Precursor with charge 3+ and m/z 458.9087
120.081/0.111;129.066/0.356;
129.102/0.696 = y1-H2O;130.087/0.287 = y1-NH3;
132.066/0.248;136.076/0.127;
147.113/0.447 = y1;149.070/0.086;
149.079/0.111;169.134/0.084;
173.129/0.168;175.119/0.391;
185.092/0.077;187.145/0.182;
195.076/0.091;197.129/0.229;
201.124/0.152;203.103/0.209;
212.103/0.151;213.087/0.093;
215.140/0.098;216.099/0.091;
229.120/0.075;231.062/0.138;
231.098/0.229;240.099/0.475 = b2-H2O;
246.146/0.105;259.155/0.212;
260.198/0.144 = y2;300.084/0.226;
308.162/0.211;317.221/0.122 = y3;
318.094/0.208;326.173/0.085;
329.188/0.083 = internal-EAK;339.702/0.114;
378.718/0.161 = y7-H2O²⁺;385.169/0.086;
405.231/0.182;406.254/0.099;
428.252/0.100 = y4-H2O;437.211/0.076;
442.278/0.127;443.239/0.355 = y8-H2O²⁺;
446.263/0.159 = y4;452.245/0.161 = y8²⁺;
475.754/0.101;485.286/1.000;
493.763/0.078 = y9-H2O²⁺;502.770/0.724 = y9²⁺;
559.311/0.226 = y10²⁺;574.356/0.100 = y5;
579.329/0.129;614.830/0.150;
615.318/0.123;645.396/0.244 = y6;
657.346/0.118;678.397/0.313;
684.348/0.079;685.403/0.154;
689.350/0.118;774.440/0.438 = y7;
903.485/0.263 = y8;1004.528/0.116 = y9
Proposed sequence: EQLTEEAKEGIK
Match confidence: firm
Modifications: none; Elemental formula: C58H99N15O23; Calculated monoisotopic mass: 1373.7038 Da; Precursor mass error: +0.3 ppm; Share of listed intensity explained: 42%; Cleavages seen: 10 of 11; Protein: DnaJ homolog subfamily B member 11 (Dnajb11, Q99KV1); Residues: 329-340; Protein's organism: Mus musculus; Precursor neutral mass: 1373.704 Da; Order taken from the database: E1-Q2

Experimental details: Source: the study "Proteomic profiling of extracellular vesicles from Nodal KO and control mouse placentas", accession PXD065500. The biological material was derived from Mus musculus. Experimental condition: material: placental extracellular vesicles; time: embryonic day 10.5; extract: size exclusion chromatography EVs, gel band. Protein cleavage by trypsin. Instrument for these spectra: Orbitrap Fusion.